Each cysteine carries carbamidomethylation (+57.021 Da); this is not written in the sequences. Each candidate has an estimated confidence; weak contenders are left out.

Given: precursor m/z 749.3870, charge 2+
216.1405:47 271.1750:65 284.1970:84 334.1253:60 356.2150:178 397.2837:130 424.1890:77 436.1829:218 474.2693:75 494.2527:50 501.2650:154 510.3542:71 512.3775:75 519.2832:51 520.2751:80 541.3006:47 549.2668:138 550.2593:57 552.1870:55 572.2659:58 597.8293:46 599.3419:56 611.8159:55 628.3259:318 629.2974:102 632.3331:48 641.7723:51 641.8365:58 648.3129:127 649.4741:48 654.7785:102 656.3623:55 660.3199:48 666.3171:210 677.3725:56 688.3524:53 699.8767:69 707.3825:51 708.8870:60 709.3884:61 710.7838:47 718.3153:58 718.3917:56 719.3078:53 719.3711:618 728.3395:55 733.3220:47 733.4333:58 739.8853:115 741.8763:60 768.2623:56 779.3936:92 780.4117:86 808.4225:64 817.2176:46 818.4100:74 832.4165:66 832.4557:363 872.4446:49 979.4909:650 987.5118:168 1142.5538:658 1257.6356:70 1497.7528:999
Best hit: EILYM(ox)IGLLCEK
How sure: 0.99
Theoretical neutral mass: 1496.7619 Da; Precursor mass error: -1.6 ppm; Explained intensity: 62%; Protein's organism: Akkermansia muciniphila; Residues whose order the peaks leave open: E1-I2, G7-L8, C10-K12
Interpreted peaks: parent (1497.7528), y9 (1142.5538), y8 (979.4909), y6 (719.3711), y7 (832.4557), y10++ (628.3259), y3 (436.1829), b5 (666.3171), b3 (356.2150), b4-H2O (501.2650), y4 (549.2668), b5-H2O (648.3129), b6 (779.3936), internal IGL (284.1970), internal LYM(ox) (424.1890), b7-H2O (818.4100), b4 (519.2832)

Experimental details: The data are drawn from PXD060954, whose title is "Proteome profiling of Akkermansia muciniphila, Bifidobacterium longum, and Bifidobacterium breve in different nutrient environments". The material is from Akkermansia muciniphila ATCC BAA-835. The sample: strain: ATCC BAA-835; treatment: monoculture; medium: BHI base medium; material: cell pellet; time: 24 h. Proteins were subjected to digestion with trypsin. The instrument used was timsTOF Pro.